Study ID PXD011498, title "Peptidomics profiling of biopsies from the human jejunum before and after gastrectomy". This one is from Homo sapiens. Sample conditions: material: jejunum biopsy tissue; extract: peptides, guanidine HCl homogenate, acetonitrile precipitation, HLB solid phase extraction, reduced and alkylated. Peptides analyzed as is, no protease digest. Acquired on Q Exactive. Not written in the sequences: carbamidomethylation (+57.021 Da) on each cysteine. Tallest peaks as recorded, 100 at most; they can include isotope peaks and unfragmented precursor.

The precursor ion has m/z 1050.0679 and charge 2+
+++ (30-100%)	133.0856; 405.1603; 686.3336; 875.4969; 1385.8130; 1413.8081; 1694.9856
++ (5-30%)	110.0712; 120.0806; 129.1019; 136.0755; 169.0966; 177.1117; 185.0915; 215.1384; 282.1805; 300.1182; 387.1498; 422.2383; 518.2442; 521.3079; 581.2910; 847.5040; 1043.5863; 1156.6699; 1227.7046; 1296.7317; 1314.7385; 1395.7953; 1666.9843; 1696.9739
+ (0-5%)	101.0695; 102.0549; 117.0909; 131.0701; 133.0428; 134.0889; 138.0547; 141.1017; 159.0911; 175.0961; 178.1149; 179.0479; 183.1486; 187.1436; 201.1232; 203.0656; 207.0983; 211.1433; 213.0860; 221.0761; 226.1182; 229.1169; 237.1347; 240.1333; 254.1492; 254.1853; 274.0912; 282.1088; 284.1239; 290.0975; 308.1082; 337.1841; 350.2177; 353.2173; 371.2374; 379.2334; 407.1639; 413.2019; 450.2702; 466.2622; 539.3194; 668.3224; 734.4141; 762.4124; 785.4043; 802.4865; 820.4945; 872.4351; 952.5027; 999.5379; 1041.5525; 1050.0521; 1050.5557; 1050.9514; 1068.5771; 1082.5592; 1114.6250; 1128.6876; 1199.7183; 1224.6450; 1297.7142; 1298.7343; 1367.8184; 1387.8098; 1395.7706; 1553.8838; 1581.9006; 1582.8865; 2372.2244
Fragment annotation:
221.0761,y2
308.1082,y3
405.1603,y4
518.2442,y5
686.3336,y7
785.4043,y8
872.4351,y9
1224.6450,y13
229.1169,b2
762.4124,b6
875.4969,b7
1043.5863,b9
1156.6699,b10
1227.7046,b11
1314.7385,b12
1413.8081,b13
1581.9006,b15
1694.9856,b16
203.0656,y2-H2O
290.0975,y3-H2O
387.1498,y4-H2O
668.3224,y7-H2O
1296.7317,b12-H2O
1297.7142,b12-NH3
1395.7953,b13-H2O
201.1232,a2
734.4141,a6
847.5040,a7
1199.7183,a11
1385.8130,a13
1666.9843,a16
1041.5525,prec-NH3(2+)
141.1017,internal-PA-CO
169.0966,internal-PA
183.1486,internal-LP-CO
185.0915,internal-PS
211.1433,internal-LP
282.1088,internal-PSD-H2O
282.1805,internal-LPA
300.1182,internal-PSD
353.2173,internal-PALA
371.2374,internal-TRL
379.2334,internal-PALP
413.2019,internal-LPSD
466.2622,internal-PALPS
539.3194,internal-PALASV
581.2910,internal-PALPSD
136.0755,Y immonium
Call: DIYTRLLPALASVPALPSDS
ID confidence: 99%
Elemental formula: C95H155N23O30 | Intensity explained: 77% | Backbone bonds with an ion: 12 of 19 | From protein: Aminoacylase-1 (ACY1, Q03154) | Protein's organism: Homo sapiens | Measured neutral mass: 2098.121 Da